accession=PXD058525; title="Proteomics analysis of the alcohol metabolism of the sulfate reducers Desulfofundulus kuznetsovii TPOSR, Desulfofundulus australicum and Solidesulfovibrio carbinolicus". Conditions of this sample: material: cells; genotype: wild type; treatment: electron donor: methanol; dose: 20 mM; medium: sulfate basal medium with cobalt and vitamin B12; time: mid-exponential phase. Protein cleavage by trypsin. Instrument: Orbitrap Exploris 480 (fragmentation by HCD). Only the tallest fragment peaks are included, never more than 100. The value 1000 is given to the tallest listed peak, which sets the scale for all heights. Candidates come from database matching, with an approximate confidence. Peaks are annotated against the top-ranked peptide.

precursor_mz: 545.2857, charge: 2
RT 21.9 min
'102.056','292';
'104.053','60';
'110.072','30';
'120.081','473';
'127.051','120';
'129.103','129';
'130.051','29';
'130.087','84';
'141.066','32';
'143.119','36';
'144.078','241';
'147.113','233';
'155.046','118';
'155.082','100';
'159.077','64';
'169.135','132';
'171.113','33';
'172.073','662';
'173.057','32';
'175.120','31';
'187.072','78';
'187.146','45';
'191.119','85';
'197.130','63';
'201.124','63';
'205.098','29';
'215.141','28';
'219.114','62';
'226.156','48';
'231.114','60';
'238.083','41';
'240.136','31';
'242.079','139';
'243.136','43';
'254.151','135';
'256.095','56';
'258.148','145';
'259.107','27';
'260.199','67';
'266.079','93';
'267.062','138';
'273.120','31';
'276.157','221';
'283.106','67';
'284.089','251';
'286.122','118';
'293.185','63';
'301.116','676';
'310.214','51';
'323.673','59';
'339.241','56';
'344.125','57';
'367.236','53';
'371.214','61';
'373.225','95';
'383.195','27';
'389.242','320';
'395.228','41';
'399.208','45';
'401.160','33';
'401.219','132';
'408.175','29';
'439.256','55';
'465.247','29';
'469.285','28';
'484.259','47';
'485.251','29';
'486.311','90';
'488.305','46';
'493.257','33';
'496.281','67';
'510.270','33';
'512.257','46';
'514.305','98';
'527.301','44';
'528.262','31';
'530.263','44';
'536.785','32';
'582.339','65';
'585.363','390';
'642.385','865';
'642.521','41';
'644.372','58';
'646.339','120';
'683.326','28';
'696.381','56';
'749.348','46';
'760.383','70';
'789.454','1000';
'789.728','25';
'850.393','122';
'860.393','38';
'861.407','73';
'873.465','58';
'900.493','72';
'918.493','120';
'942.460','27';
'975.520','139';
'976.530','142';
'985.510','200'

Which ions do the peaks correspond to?
* 789.454 = y7
* 642.385 = y6
* 301.116 = b3
* 172.073 = b2
* 120.081 = F immonium
* 585.363 = y5
* 389.242 = y3
* 102.056 = E immonium
* 284.089 = b3-17
* 144.078 = a2
* 147.113 = y1
* 276.157 = y2
* 258.148 = y2-18
* 976.530 = y9 iso1
* 975.520 = y9
* 254.151 = int(GPV)
* 169.135 = int(PV-28)
* 401.219 = int(FGPV)
* 129.103 = y1-18
* 918.493 = y8
* 155.046 = b2-17
* 155.082 = int(GP)
* 130.087 = y1-17
* 187.072 = int(GE)
* 900.493 = y8-18
* 283.106 = b3-18
* 159.077 = int(GE-28)
* 197.130 = int(PV)
* 293.185 = y5(2+)
* 439.256 = int(PVIE)
* 367.236 = int(GPVI)
* 310.214 = int(PVI)
* 488.305 = y4
* 243.136 = int(IE)
* 395.228 = y7(2+)
* 273.120 = a3
* 205.098 = int(FG)
* 215.141 = int(IE-28)

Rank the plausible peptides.
NGEFGPVIEK
Estimated confidence: 0.99